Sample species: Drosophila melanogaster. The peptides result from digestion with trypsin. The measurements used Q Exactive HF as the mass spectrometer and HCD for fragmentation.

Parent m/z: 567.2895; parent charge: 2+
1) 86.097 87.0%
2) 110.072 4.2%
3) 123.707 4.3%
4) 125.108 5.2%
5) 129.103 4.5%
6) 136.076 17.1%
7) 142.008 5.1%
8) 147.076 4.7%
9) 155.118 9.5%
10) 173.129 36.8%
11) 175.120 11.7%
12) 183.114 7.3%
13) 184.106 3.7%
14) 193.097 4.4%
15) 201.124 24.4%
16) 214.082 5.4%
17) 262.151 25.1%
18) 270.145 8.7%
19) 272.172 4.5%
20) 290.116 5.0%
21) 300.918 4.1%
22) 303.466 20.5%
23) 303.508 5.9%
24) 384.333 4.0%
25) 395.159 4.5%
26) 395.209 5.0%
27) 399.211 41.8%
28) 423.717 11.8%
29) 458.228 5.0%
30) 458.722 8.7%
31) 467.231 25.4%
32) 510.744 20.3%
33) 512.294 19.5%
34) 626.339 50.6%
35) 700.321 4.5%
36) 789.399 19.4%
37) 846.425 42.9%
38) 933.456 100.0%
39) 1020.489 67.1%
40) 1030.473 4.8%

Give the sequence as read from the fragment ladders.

Neutral precursor mass: 1132.564 Da, from m/z 567.2895 at charge 2+.

y series | from C-terminus | start H2O + H+ (19.018):
y1 175.120: +156.102 = R
y2 262.151: +87.031 = S
y3 399.211: +137.060 = H
y4 512.294: +113.083 = L/I
y5 626.339: +114.045 = N
y6 789.399: +163.060 = Y
y7 846.425: +57.026 = G
y8 933.456: +87.031 = S
y9 1020.489: +87.033 = S
From the end of the y ladder to the whole peptide (MH+): 113.08 = L/I

Peptide match LSSGYNIHSR; calc. mass 1132.563 Da. The ladders do not distinguish L from I.

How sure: 0.99
Fragment assignments: {"imm(L/I)": 86.097, "imm(H)": 110.072, "imm(Y)": 136.076, "a2": 173.129, "y1": 175.120, "b2-H2O": 183.114, "b2": 201.124, "y2": 262.151, "b3-H2O": 270.145, "internal SSGY": 395.159, "y6^2": 395.209, "y3": 399.211, "y7^2": 423.717, "y8-H2O^2": 458.228, "y8-NH3^2": 458.722, "y8^2": 467.231, "y9^2": 510.744, "y4": 512.294, "y5": 626.339, "y6": 789.399, "y7": 846.425, "y8": 933.456, "y9": 1020.489}